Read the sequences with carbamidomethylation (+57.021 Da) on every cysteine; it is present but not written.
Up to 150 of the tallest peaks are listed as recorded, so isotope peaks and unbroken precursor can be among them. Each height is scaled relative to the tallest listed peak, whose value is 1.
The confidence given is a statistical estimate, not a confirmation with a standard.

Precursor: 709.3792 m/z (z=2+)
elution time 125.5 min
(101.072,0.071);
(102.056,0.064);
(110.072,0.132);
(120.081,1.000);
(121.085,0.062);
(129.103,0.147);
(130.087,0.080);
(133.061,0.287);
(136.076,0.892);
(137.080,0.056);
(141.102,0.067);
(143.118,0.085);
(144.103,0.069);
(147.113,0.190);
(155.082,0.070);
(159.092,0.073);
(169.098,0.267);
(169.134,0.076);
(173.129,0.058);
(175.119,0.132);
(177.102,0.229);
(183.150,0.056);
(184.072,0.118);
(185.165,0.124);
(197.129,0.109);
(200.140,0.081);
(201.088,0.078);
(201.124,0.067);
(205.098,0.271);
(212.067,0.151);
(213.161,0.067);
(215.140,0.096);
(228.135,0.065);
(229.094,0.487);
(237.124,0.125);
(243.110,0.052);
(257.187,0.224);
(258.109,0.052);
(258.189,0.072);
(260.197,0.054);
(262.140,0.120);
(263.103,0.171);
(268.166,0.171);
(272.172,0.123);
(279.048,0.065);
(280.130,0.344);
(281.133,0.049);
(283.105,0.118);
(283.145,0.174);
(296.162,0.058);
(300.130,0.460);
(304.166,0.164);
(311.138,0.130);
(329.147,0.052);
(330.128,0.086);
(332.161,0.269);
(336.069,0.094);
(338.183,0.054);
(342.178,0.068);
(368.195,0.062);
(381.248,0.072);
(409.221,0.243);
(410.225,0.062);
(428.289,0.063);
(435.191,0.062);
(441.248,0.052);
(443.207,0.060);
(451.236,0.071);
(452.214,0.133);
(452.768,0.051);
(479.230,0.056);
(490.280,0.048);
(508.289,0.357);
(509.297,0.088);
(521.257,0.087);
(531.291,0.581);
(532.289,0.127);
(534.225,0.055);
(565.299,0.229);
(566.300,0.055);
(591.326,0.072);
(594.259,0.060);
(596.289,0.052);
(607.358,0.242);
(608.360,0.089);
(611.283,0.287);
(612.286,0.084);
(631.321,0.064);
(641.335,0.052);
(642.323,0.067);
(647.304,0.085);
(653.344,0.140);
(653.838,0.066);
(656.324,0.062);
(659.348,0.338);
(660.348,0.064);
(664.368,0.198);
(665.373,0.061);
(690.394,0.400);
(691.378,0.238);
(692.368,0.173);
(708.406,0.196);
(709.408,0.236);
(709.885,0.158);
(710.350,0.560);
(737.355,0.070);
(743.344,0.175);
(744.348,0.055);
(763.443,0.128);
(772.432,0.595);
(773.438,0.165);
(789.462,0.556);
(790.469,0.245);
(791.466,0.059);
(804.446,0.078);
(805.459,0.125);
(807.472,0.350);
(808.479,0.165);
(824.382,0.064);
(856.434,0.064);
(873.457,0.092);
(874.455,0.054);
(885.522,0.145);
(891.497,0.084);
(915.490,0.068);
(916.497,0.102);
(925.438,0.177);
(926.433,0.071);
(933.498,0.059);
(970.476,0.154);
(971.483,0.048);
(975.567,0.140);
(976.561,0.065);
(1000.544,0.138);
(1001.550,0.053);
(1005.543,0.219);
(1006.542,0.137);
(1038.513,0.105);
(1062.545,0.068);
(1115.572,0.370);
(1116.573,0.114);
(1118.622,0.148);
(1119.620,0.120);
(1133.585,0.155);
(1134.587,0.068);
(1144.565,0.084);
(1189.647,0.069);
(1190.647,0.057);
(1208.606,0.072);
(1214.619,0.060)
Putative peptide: NNALNQVVLW[+3.9949]DK
Match probability: 0.90
Other contenders: none
Modifications: oxidation to kynurenine on W10; Molecular formula: C62H100N18O20; Calculated monoisotopic mass: 1416.7361 Da; Error: +5.4 ppm; Explained intensity: 16%; Order not fixed by the main ion series: none
What each peak is: 101.072 imm Q | 129.103 y1-H2O | 130.087 y1-NH3 | 147.113 y1 | 159.092 imm W | 212.067 b2-NH3 | 229.094 b2 | 262.140 y2 | 283.105 b3-NH3 | 300.130 b3 | 435.191 y3-NH3 | 452.214 y3 | 565.299 y4 | 566.300 y4 13C | 664.368 y5 | 665.373 y5 13C | 737.355 b7-NH3 | 763.443 y6 | 891.497 y7 | 1005.543 y8 | 1006.542 y8 13C | 1118.622 y9 | 1119.620 y9 13C

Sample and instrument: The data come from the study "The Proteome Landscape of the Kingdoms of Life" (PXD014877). The sample: organism: Gallus gallus; fraction: high-pH fraction 7. Digestion: trypsin. Instrument: Q Exactive, HCD.